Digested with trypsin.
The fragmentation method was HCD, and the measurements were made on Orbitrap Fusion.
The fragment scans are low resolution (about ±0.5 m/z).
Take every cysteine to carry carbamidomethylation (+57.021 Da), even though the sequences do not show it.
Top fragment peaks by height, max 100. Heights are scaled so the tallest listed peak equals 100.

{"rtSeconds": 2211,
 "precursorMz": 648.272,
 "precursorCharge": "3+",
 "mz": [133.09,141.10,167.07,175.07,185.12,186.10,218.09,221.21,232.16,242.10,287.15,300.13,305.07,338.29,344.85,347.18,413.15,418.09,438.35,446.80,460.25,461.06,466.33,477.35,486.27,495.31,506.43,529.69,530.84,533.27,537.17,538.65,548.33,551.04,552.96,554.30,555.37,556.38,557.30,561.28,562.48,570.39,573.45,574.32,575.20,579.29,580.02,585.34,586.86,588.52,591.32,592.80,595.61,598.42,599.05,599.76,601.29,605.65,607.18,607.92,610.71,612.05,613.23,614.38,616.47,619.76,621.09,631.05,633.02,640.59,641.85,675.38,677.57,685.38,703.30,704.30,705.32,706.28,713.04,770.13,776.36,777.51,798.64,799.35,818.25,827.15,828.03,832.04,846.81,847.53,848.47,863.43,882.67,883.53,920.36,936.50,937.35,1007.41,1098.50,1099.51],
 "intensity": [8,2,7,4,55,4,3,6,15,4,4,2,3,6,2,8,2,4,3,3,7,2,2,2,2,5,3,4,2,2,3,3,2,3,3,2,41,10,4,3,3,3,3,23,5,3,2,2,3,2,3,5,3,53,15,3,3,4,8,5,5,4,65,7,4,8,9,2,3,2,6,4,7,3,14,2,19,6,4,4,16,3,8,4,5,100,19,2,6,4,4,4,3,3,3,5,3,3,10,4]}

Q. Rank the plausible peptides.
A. SCREGICGSCAMNIDGR, confident

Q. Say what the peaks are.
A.
* 175.07 = y1
* 232.16 = y2
* 347.18 = y3
* 460.25 = y4
* 574.32 = y5
* 705.32 = y6
* 776.36 = y7
* 936.50 = y8
* 621.09 = y11²⁺
* 533.27 = b4
* 703.30 = b6
* 863.43 = b7
* 920.36 = b8
* 1007.41 = b9
* 461.06 = y4 M+1
* 704.30 = b6 M+1
* 706.28 = y6 M+1
* 777.51 = y7 M+1
* 937.35 = y8 M+1

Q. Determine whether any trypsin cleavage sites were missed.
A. Yes, 1: after R3.